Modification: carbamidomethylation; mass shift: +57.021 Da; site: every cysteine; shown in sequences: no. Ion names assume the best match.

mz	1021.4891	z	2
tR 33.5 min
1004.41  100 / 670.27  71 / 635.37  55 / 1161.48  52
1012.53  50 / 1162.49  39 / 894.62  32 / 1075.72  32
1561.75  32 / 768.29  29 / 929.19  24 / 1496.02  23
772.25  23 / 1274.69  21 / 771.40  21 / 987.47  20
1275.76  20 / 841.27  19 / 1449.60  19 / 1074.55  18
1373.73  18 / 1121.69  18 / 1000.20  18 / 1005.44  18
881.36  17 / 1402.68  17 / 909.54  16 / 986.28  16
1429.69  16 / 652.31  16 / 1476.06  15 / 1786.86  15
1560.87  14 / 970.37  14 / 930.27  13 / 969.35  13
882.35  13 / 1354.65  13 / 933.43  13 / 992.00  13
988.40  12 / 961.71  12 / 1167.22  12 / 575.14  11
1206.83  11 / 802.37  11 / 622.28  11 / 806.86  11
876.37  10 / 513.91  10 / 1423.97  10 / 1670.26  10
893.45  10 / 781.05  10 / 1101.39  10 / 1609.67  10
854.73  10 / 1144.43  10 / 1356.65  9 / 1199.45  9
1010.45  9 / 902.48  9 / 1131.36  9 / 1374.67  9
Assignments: y6 670.27 | y7 +T 771.40 | y9 +SE 987.47 | y10 +S 1074.55 | y11 +S 1161.48 | y12 +L 1274.69 | y13 +Q 1402.68 | y15 +SA 1560.87 | y15++ 781.05 | y17 +PE 1786.86 | b8 768.29 | b9 +L 881.36 | y6-H2O 652.31 | b7-H2O 622.28 | b14-H2O 1354.65 | precursor-H2O++ 1012.53 | y9 isotope 988.40 | y11 isotope 1162.49 | y12 isotope 1275.76
What it could be:
1. PSAPESAQLSSSETPEATPR - firm
Formula: C84H136N24O35 | Matched intensity: 37% | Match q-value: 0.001 | From protein: Pleckstrin homology domain-containing family O member 2 (Plekho2, Q8K124) | Protein's organism: Mus musculus

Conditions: The material is from Mus musculus. The protease here was trypsin. Acquisition details: instrument Orbitrap Fusion Lumos, fragmentation CID. Fragment tolerance: 0.5 m/z.